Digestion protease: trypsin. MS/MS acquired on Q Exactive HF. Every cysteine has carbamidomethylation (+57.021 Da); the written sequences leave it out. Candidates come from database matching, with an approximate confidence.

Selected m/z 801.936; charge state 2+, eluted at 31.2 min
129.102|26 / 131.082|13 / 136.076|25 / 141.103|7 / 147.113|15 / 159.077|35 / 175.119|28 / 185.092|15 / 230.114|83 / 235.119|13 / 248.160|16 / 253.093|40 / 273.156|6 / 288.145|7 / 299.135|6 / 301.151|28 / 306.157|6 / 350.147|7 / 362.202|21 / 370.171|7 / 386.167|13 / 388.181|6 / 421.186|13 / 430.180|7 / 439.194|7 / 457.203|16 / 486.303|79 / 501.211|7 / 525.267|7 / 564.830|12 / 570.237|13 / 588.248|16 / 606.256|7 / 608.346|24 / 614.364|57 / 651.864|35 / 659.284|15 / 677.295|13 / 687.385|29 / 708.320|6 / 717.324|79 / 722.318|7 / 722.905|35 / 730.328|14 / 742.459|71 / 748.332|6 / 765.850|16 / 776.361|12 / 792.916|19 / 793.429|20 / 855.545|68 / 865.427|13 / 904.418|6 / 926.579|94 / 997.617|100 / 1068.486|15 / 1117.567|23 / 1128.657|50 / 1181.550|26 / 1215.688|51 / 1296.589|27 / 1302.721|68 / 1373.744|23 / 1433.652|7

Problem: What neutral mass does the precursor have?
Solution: (m/z − 1.00728) × 2 = 1601.857 Da.

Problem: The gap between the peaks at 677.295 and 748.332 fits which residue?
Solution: gap=71.037; residue=alanine (A); residue mass=71.037

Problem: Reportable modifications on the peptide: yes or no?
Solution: Nope.

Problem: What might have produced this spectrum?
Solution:
#1 SAAASSMAALKQPTIR (99%)

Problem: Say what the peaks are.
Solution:
  175.119 y1
  486.303 y4
  614.364 y5
  742.459 y6
  855.545 y7
  926.579 y8
  997.617 y9
  1128.657 y10
  564.830 y10(2+)
  1215.688 y11
  608.346 y11(2+)
  1302.721 y12
  651.864 y12(2+)
  687.385 y13(2+)
  722.905 y14(2+)
  159.077 b2
  230.114 b3
  301.151 b4
  388.181 b5
  606.256 b7
  677.295 b8
  748.332 b9
  1117.567 b12
  370.171 b5-18
  457.203 b6-18
  588.248 b7-18
  659.284 b8-18
  131.082 a2
  273.156 a4
  793.429 prec-17(2+)

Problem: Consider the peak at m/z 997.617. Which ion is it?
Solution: m/z 997.617 is y9: the last 9 residues (AALKQPTIR), charge 1+.